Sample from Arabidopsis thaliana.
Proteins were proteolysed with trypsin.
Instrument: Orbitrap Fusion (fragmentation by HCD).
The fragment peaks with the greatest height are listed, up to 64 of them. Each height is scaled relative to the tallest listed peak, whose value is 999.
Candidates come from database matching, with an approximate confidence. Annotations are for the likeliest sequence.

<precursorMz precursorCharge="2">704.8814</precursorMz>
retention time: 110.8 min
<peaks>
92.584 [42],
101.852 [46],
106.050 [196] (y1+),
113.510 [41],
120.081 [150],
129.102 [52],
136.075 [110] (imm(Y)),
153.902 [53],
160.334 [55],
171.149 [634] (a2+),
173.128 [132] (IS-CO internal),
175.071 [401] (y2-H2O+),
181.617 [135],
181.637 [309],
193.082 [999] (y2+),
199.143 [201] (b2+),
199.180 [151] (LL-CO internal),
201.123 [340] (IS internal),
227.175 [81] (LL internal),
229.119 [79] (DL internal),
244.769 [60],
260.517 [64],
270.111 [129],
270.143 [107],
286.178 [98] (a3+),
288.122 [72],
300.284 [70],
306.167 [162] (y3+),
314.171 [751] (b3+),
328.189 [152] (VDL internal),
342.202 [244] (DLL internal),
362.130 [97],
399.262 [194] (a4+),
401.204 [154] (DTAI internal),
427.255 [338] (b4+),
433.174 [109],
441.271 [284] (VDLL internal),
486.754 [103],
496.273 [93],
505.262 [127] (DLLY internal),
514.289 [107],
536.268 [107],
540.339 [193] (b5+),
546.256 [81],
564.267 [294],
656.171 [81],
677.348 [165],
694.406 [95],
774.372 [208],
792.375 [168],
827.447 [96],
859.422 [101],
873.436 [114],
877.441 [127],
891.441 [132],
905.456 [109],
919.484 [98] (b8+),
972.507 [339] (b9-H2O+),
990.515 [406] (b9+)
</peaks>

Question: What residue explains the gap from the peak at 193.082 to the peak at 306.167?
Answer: That is a gap of 113.085, so it matches leucine or isoleucine (L/I) (residue mass 113.084).

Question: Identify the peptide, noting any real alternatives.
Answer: VVDLLYDTAIISS
Confidence: high, 99%
Alternative assignments: n/a

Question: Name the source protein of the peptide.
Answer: Heat shock protein 90-5, chloroplastic (HSP90-5, Q9SIF2), residues 703 to 715 (not unique: other genes encoding it, 1).

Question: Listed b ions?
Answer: b2, b3, b4, b5, b8 and b9.

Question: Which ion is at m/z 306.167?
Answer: m/z 306.167 is identified as y3+, representing the last 3 residues (ISS), charge 1+.